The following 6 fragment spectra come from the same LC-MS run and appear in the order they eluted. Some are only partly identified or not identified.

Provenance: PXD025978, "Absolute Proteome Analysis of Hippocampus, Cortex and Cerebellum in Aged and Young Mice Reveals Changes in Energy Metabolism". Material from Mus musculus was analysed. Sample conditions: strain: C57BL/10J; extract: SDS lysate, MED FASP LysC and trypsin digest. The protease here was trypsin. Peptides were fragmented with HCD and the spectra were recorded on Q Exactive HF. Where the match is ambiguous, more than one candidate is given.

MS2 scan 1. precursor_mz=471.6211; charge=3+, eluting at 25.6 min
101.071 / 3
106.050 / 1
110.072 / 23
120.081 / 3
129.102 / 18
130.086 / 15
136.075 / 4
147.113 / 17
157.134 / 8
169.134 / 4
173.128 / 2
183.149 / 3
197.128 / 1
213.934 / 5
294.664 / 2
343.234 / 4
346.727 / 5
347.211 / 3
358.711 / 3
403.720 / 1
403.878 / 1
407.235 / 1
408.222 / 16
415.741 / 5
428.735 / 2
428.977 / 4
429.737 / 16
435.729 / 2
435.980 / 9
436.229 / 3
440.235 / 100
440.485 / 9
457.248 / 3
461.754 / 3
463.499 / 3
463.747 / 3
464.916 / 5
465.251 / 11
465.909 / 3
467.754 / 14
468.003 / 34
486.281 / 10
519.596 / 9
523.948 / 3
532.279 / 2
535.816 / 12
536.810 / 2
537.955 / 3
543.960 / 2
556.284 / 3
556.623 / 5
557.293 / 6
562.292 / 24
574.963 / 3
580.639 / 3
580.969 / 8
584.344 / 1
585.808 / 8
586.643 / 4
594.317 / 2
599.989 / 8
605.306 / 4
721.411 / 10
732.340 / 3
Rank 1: VLRSAGHHLVPVK
How sure: 0.99
Other contenders: nothing close
Fragment assignments: immonium H = 110.072, y(1)-H2O = 129.102, y(1)-NH3 = 130.086, y(1) = 147.113, y(3) = 343.234, y(6)^2 = 346.727, b(8)^2 = 429.737, b(9)^2 = 486.281, b(10)^2 = 535.816, b(7) = 721.411

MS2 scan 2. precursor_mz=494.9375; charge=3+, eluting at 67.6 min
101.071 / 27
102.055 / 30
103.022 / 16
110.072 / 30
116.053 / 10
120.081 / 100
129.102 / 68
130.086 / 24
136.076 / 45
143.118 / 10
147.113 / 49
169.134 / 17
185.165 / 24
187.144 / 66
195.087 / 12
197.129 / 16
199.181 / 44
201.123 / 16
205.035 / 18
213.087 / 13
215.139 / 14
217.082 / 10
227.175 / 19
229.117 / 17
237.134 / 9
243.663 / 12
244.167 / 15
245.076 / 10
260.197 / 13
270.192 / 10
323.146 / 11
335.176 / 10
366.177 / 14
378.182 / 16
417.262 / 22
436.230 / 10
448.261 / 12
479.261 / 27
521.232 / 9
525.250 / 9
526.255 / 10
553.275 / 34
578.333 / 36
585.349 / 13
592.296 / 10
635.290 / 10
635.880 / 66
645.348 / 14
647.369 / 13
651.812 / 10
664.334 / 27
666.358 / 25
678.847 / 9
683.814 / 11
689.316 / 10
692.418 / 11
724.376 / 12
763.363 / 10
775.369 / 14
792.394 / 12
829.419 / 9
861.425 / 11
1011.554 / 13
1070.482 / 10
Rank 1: VHELVLQSELGMK
How sure: 0.99
Other contenders: nothing close
Fragment assignments: immonium Q = 101.071, immonium E = 102.055, immonium H = 110.072, y(1)-H2O = 129.102, y(1)-NH3 = 130.086, y(1) = 147.113, b(2) = 237.134, y(3) = 335.176, b(3) = 366.177, y(4) = 448.261, b(4) = 479.261, b(5) = 578.333, y(6) = 664.334, y(7)-NH3 = 775.369, y(7) = 792.394
Probable second peptide in the scan: GHQLQLDYFGACK [z=3] - b(2) = 195.087, b(3) = 323.146, y(4) = 378.182, b(4) = 436.230, y(5) = 525.250

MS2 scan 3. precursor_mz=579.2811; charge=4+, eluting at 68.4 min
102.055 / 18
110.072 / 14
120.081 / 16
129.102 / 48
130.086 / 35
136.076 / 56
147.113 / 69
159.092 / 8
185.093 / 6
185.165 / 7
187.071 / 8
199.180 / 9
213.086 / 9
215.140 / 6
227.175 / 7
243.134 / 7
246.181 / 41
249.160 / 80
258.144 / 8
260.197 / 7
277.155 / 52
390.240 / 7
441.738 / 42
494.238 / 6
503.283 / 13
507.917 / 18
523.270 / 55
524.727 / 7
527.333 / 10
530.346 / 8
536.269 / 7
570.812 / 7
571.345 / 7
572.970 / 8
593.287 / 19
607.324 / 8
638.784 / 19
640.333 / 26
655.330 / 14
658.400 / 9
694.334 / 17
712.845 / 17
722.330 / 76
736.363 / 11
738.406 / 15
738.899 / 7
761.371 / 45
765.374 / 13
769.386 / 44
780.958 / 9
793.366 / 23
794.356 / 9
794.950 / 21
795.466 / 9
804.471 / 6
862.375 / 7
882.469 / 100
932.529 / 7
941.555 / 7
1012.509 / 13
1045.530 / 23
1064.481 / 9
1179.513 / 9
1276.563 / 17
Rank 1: RYICGEAPDYDRSQWLDVK
How sure: 0.90
Other contenders: nothing close
Fragment assignments: immonium E = 102.055, y(1)-H2O = 129.102, y(1)-NH3 = 130.086, immonium Y = 136.076, y(1) = 147.113, immonium W = 159.092, y(2) = 246.181, y(12)^3 = 507.917, b(4) = 536.269, b(5) = 593.287, y(10)^2 = 655.330, a(6) = 694.334, y(11)^2 = 712.845, b(6) = 722.330, y(12)^2 = 761.371, a(7) = 765.374, b(7) = 793.366

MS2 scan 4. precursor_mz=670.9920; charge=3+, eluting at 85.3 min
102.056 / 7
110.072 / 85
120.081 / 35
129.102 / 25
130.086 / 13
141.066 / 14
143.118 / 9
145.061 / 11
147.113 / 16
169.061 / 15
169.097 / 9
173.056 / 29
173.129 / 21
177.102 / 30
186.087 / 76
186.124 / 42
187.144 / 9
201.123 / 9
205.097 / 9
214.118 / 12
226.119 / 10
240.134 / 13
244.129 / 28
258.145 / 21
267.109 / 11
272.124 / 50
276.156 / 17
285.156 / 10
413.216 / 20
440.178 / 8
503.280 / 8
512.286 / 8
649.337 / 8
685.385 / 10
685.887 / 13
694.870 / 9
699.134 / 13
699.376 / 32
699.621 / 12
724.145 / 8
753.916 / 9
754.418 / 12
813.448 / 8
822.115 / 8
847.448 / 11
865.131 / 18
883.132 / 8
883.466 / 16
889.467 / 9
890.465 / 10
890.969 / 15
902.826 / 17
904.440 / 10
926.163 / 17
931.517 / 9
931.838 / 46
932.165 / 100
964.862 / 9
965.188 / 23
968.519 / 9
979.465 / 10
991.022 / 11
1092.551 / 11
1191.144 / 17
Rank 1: GFGTDEQAIIDCLGSRSNK
How sure: 0.60
Other contenders: none of these 0.40
Fragment assignments: immonium E = 102.056, immonium F = 120.081, y(1)-H2O = 129.102, y(1)-NH3 = 130.086, y(1) = 147.113, a(2) = 177.102, b(2) = 205.097, y(2)-NH3 = 244.129, y(9) = 979.465, y(10) = 1092.551

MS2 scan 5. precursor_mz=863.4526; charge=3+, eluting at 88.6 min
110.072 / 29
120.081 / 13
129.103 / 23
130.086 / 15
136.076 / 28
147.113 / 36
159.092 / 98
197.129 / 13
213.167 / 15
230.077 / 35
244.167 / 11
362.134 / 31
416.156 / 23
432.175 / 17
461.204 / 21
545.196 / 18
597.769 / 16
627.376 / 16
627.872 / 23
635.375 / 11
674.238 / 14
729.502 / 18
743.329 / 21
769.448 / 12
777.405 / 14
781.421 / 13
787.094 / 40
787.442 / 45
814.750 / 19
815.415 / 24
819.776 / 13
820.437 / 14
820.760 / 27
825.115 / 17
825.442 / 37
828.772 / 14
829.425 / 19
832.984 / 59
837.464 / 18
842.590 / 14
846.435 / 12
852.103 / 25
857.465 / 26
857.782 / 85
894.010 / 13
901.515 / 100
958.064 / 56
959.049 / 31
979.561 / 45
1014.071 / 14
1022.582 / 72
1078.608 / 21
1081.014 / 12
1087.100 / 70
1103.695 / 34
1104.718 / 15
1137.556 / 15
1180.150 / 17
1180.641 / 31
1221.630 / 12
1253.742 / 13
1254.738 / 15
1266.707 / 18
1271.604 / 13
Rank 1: DNWEELHNRYQGGFLISRLIK
How sure: 0.99
Other contenders: nothing close
Fragment assignments: immonium H = 110.072, immonium F = 120.081, y(1)-H2O = 129.103, y(1)-NH3 = 130.086, immonium Y = 136.076, y(1) = 147.113, immonium W = 159.092, b(2) = 230.077, b(3) = 416.156, b(4) = 545.196, b(9)^2 = 597.769, b(5) = 674.238, y(6) = 729.502, b(11)^2 = 743.329, y(19)^3 = 787.094, y(20)^3 = 825.115, y(14)^2 = 832.984, y(7) = 842.590, parent-NH3^3 = 857.782, y(15)^2 = 901.515, y(16)^2 = 958.064, y(17)-NH3^2 = 1014.071, y(17)^2 = 1022.582, y(18)^2 = 1087.100, y(10) = 1103.695, y(19)^2 = 1180.150, b(20)^2 = 1221.630

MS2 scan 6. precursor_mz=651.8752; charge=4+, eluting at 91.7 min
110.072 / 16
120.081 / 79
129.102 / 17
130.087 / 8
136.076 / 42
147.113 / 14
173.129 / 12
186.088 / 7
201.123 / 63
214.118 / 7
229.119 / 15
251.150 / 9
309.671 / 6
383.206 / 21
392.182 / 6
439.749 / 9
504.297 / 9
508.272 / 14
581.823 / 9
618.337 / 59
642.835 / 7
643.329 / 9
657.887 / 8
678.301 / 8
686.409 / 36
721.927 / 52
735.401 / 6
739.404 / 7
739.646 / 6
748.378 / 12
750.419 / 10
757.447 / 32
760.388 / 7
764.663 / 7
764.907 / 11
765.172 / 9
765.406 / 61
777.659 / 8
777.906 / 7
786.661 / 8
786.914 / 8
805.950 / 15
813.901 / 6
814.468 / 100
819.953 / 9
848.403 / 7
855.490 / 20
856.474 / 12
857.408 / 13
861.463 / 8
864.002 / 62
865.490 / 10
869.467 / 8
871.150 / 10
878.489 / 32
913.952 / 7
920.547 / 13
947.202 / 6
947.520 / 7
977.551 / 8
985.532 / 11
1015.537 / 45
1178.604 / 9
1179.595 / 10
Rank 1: HLGPVNFLVNAAGINRDSLLVRTK
How sure: 0.90
Other contenders: nothing close
Fragment assignments: immonium H = 110.072, immonium F = 120.081, y(1)-H2O = 129.102, y(1)-NH3 = 130.087, y(1) = 147.113, int SL-CO = 173.129, int NA = 186.088, int SL = 201.123, int VN = 214.118, b(2) = 251.150, b(6)^2 = 309.671, b(7)^2 = 383.206, b(8)^2 = 439.749, b(5) = 504.297, b(11)^2 = 581.823, b(6) = 618.337, y(12)^2 = 686.409, y(13)^2 = 721.927, b(7)-NH3 = 748.378, y(14)^2 = 757.447, b(7) = 765.406, y(15)-NH3^2 = 805.950, y(15)^2 = 814.468, y(16)-NH3^2 = 855.490, b(8)-NH3 = 861.463, y(16)^2 = 864.002, b(8) = 878.489, y(17)^2 = 920.547, b(9) = 977.551